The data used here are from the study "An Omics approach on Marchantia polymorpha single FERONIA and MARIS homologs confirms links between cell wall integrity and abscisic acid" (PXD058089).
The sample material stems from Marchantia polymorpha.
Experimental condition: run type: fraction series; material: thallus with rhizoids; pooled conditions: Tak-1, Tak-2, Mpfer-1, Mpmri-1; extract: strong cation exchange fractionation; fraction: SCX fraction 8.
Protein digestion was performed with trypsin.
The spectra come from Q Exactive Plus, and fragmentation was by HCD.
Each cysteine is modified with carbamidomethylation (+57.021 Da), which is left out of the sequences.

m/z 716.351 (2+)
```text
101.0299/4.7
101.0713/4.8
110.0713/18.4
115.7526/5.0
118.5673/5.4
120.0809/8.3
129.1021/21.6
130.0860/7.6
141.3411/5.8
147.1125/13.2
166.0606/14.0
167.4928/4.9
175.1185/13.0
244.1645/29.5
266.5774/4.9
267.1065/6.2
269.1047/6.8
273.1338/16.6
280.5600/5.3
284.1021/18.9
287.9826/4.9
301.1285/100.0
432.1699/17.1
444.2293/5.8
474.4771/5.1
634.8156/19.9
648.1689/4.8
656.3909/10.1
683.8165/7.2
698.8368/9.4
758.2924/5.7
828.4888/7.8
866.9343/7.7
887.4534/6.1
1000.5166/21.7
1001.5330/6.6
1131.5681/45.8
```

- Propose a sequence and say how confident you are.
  {"YHMGDTAPITTPK": "99%"}

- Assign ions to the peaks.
  110.07,immonium H
129.10,y1-H2O
130.09,y1-NH3
147.11,y1
244.16,y2
269.10,HM internal
273.13,a2
301.13,b2
432.17,b3
634.82,y12 2+
656.39,y6
758.29,b7-H2O
828.49,y8
1000.52,y10
1131.57,y11

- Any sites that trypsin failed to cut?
  Missed cleavages: none.

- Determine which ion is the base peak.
  Ion b2 is the peak at m/z 301.1285: the first 2 residues (YH), charge 1+.

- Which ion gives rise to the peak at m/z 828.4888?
  You are looking at y8 at m/z 828.4888, which corresponds to the last 8 residues (TAPITTPK), charge 1+.